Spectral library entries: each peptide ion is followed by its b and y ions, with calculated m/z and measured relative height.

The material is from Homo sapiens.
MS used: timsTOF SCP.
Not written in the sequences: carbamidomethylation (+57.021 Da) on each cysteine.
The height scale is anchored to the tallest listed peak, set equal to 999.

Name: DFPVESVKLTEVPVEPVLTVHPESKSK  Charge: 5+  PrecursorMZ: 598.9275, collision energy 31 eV
(406.717, 594) "y7^2+"
(449.272, 434) "y4"
(459.224, 839) "b4"
(506.775, 801) "y9^2+"
(563.317, 773) "y10^2+"
(578.314, 575) "y5"
(612.851, 735) "y11^2+"
(623.322, 236) "b11^2+"
(661.377, 820) "y12^2+"
(675.367, 481) "y6"
(725.899, 519) "y13^2+"
(775.433, 999) "y14^2+"
(812.426, 500) "y7"
(835.438, 688) "b15^2+"
(1012.542, 886) "y9"

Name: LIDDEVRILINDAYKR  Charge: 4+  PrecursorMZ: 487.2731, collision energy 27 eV
(227.175, 425) "b2"
(269.161, 999) "y4^2+"
(303.214, 816) "y2"
(342.202, 408) "b3"
(383.696, 541) "y6^2+"
(421.224, 658) "b7^2+"
(466.277, 649) "y3"
(537.314, 891) "y4"
(631.372, 166) "y10^2+"
(652.341, 450) "y5"
(745.428, 500) "y12^2+"
(766.384, 508) "y6"
(802.941, 391) "y13^2+"
(841.441, 200) "b7"
(860.455, 716) "y14^2+"
(879.468, 549) "y7"
(954.525, 75) "b8"
(992.552, 166) "y8"

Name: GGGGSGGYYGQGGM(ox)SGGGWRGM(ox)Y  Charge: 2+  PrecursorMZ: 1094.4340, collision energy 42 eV
(229.093, 317) "b4"
(386.138, 529) "y3"
(430.168, 529) "b7"
(542.239, 999) "y4"
(593.231, 517) "b8"
(728.318, 517) "y5"
(756.295, 458) "b9"
(785.340, 282) "y6"
(813.316, 576) "b10"
(899.383, 623) "y8"
(941.375, 529) "b11"
(986.415, 729) "y9"
(1133.450, 529) "y10"

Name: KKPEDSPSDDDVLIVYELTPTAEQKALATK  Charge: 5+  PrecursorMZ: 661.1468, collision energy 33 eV
(299.663, 580) "b5^2+"
(343.179, 475) "b6^2+"
(432.282, 451) "y4"
(480.280, 637) "y9^2+"
(503.319, 951) "y5"
(550.249, 427) "b10^2+"
(579.330, 999) "y11^2+"
(598.320, 274) "b5"
(607.762, 741) "b11^2+"
(629.854, 419) "y12^2+"
(631.414, 226) "y6"
(657.296, 491) "b12^2+"
(685.352, 72) "b6"
(686.396, 451) "y13^2+"
(713.838, 637) "b13^2+"
(750.917, 81) "y14^2+"
(770.380, 830) "b14^2+"
(819.915, 572) "b15^2+"
(832.449, 379) "y15^2+"
(869.436, 387) "b8"
(984.463, 72) "b9"
(1159.628, 242) "y21^2+"

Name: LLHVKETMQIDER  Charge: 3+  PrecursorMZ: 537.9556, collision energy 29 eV
(304.162, 566) "y2"
(330.669, 414) "y5^2+"
(364.234, 382) "b3"
(411.248, 369) "b7^2+"
(419.188, 541) "y3"
(463.303, 274) "b4"
(476.768, 280) "b8^2+"
(532.273, 560) "y4"
(540.797, 528) "b9^2+"
(624.816, 305) "y10^2+"
(654.853, 420) "b11^2+"
(660.331, 821) "y5"
(693.346, 999) "y11^2+"
(749.888, 452) "y12^2+"
(791.372, 76) "y6"
(821.488, 407) "b7"
(892.419, 356) "y7"
(1021.462, 229) "y8"

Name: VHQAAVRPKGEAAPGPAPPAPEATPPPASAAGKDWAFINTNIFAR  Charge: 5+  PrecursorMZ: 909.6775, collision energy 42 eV
(237.135, 959) "b2"
(246.156, 702) "y2"
(365.193, 435) "b3"
(381.722, 752) "b7^2+"
(393.224, 465) "y3"
(436.230, 346) "b4"
(506.309, 267) "y4"
(507.267, 504) "b5"
(587.328, 465) "b11^2+"
(606.336, 504) "b6"
(620.352, 445) "y5"
(658.365, 178) "b13^2+"
(676.859, 485) "y11^2+"
(706.891, 633) "b14^2+"
(721.399, 366) "y6"
(735.402, 425) "b15^2+"
(819.447, 870) "b17^2+"
(826.931, 524) "y14^2+"
(835.442, 752) "y7"
(862.449, 999) "y15^2+"
(867.974, 633) "b18^2+"
(897.968, 89) "y16^2+"
(948.526, 376) "y8"
(952.018, 465) "b20^2+"
(1065.066, 544) "b22^2+"
(1074.055, 574) "y20^2+"
(1095.595, 415) "y9"
(1122.582, 524) "y21^2+"
(1166.632, 425) "y10"
(1199.635, 465) "b25^2+"
(1352.711, 89) "y11"

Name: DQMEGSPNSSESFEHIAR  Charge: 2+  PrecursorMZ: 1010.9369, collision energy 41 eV
(359.240, 679) "y3"
(375.133, 573) "b3"
(496.299, 999) "y4"
(504.176, 559) "b4"
(625.342, 653) "y5"
(648.229, 400) "b6"
(772.410, 306) "y6"
(859.325, 360) "b8"
(859.442, 120) "y7"
(988.485, 173) "y8"
(1075.517, 440) "y9"
(1276.592, 346) "y11"
(1373.644, 253) "y12"

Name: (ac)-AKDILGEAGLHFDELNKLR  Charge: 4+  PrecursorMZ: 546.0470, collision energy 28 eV
(242.150, 560) "b2"
(288.203, 948) "y2"
(357.177, 652) "b3"
(416.298, 642) "y3"
(470.261, 662) "b4"
(530.341, 662) "y4"
(583.345, 438) "b5"
(586.315, 846) "y9^2+"
(642.857, 907) "y10^2+"
(643.425, 357) "y5"
(671.367, 662) "y11^2+"
(706.886, 520) "y12^2+"
(771.407, 479) "y13^2+"
(772.468, 438) "y6"
(799.918, 999) "y14^2+"
(856.460, 204) "y15^2+"
(887.495, 438) "y7"

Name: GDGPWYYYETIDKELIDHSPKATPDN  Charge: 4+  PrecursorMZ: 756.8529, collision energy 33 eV
(230.077, 250) "b3"
(327.130, 677) "b4"
(345.140, 999) "y3"
(415.206, 968) "y8^2+"
(446.188, 603) "y4"
(483.736, 520) "y9^2+"
(513.209, 562) "b5"
(676.273, 541) "b6"
(742.373, 219) "y7"
(829.405, 603) "y8"
(966.464, 198) "y9"

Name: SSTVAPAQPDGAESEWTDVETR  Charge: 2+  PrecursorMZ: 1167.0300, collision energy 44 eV
(375.187, 811) "b4"
(504.278, 999) "y4"
(614.314, 129) "b7"
(619.305, 552) "y5"
(742.373, 740) "b8"

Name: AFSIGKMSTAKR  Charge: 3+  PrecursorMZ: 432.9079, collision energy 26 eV
(219.113, 487) "b2"
(303.214, 182) "y2"
(306.145, 608) "b3"
(374.251, 278) "y3"
(411.237, 356) "y7^2+"
(439.747, 712) "y8^2+"
(475.299, 999) "y4"
(496.289, 799) "y9^2+"
(539.805, 739) "y10^2+"
(562.331, 981) "y5"
(604.345, 704) "b6"
(613.340, 443) "y11^2+"
(693.371, 513) "y6"
(821.466, 321) "y7"
(878.488, 643) "y8"